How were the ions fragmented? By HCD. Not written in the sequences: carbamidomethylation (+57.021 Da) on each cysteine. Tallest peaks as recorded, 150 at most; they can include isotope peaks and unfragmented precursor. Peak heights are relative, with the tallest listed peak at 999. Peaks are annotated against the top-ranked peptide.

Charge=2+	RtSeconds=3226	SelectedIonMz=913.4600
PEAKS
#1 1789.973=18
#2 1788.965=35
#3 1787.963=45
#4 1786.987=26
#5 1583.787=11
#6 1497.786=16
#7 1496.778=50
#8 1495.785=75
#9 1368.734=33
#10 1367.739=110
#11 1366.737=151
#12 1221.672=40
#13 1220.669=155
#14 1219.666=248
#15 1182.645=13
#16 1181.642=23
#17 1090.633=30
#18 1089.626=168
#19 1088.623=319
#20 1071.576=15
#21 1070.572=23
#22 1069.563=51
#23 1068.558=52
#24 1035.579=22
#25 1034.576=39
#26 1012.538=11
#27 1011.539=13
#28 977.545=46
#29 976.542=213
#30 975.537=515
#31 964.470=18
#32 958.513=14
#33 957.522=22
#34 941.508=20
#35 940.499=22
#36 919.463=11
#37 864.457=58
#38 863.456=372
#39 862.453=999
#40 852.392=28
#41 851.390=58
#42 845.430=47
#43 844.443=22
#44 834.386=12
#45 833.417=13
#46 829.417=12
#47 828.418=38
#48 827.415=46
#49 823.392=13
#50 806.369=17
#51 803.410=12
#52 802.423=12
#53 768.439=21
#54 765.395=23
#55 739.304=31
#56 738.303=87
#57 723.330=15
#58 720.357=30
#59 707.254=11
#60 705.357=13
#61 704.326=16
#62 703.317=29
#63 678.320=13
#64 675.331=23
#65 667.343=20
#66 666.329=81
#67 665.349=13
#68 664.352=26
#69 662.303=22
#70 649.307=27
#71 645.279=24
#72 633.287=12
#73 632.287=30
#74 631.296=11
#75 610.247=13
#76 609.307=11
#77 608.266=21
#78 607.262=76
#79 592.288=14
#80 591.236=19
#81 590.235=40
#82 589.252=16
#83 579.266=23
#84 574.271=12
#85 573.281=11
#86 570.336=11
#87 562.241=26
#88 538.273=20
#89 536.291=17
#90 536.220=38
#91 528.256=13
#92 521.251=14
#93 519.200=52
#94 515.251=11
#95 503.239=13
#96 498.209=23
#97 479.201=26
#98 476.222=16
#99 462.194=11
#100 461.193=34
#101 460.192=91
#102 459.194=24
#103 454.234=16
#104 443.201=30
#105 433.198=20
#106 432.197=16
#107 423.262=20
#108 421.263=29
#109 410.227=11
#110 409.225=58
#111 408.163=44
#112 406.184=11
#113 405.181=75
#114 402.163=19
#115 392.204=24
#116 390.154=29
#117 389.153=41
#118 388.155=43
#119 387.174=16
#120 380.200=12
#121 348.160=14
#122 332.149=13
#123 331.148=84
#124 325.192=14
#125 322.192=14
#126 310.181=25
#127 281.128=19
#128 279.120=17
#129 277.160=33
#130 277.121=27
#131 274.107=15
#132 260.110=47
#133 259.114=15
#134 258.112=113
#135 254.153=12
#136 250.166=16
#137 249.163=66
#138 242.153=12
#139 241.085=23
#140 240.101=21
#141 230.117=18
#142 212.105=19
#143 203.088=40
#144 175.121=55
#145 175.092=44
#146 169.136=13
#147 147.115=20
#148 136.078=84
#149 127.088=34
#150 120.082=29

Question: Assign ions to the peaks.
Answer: y1 (175.121); y2 (322.192); y3 (409.225); y4 (538.273); y5 (609.307); y6 (666.329); y7 (765.395); y8 (862.453); y9 (975.537); y10 (1088.623); y11 (1219.666); y12 (1366.737); y13 (1495.785); b2 (203.088); b3 (331.148); b4 (460.192); b5 (607.262); b6 (738.303); b7 (851.390); b8 (964.470); y6-NH3 (649.307); y8-H2O (844.443); y8-NH3 (845.430); y9-H2O (957.522); y9-NH3 (958.513); b5-H2O (589.252); b5-NH3 (590.235); a2 (175.092); a4 (432.197); a5 (579.266); a7 (823.392); internal QE-CO (230.117); internal QE-H2O (240.101); internal PVG (254.153); internal QE (258.112); internal MQ (260.110); internal EF (277.121); internal FM (279.120); internal PVGA (325.192); internal QEF-H2O (387.174); internal MQE (389.153); internal EFM-H2O (390.154); internal FMI (392.204); internal QEF (405.181); internal EFM (408.163); internal PVGAE (454.234); internal EFMI (521.251); immonium F (120.082); internal QE isotope (259.114); b3 isotope (332.149); internal QEF isotope (406.184); y3 isotope (410.227); b4 isotope (461.193); b4 2nd isotope (462.194); b5-NH3 isotope (591.236); b5 isotope (608.266); b6 isotope (739.304); b7 isotope (852.392); y8 isotope (863.456); y8 2nd isotope (864.457); y9 isotope (976.542); y9 2nd isotope (977.545); y10 isotope (1089.626); y10 2nd isotope (1090.633); y11 isotope (1220.669); y11 2nd isotope (1221.672); y12 isotope (1367.739); y12 2nd isotope (1368.734); y13 isotope (1496.778); y13 2nd isotope (1497.786)

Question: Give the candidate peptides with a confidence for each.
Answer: AMQEFMILPVGAESFR - near certain, 99%

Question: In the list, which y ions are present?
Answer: y1, y2, y3, y4, y5, y6, y7, y8, y9, y10, y11, y12 and y13.

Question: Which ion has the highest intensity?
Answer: The ion observed at m/z 862.453 is y8. It represents the last 8 residues (PVGAESFR), charge 1+.